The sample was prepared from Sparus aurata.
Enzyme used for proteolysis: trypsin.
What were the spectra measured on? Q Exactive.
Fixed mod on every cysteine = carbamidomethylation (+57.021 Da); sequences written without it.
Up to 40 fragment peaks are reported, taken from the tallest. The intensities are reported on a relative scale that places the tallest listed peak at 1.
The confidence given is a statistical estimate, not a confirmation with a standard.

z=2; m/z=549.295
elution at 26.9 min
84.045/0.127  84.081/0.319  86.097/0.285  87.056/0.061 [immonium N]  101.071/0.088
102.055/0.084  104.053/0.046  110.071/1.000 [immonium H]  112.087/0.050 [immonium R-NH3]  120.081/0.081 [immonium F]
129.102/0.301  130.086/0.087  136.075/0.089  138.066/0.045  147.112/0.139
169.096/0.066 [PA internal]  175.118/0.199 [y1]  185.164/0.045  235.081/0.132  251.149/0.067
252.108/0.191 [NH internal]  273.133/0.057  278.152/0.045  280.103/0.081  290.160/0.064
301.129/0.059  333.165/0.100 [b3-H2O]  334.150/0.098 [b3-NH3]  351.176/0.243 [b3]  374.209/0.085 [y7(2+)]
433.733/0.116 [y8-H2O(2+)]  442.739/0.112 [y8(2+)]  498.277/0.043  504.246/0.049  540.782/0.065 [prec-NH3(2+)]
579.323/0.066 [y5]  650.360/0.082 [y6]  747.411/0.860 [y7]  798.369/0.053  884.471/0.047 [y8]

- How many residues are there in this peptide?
  It contains 10 residues.

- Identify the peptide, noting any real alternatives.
  VNHPASFAVR
How sure: almost certain, 99%

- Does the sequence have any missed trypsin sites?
  Missed sites: 0.